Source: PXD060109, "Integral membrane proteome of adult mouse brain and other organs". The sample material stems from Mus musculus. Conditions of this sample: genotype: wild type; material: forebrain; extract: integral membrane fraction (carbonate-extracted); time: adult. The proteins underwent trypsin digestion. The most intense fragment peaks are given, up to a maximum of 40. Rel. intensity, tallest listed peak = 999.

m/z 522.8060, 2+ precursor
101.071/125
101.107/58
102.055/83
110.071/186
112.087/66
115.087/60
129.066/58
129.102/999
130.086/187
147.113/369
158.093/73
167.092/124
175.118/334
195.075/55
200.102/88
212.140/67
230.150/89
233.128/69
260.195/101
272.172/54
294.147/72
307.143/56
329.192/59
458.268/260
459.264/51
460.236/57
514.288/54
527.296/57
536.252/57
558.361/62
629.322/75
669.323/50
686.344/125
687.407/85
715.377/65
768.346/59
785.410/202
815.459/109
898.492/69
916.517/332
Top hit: KTQEAQVLK
Chance of being right: 99%
PTMs: none
Calculated monoisotopic mass: 1043.5975 Da
Error: -0.1 ppm
Share of listed intensity explained: 61%
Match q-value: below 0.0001
Residues the ladder does not order: A5-Q6
Assignments: {"Q immonium": 101.07, "a1": 101.11, "E immonium": 102.06, "y1-H2O": 129.10, "y1-NH3": 130.09, "y1": 147.11, "b2-H2O": 212.14, "b2": 230.15, "y2": 260.20, "precursor-NH3^2+": 514.29, "y5": 558.36, "b6-NH3": 669.32, "b6": 686.34, "y6": 687.41, "b7": 785.41, "y7": 815.46, "b8": 898.49, "y8": 916.52}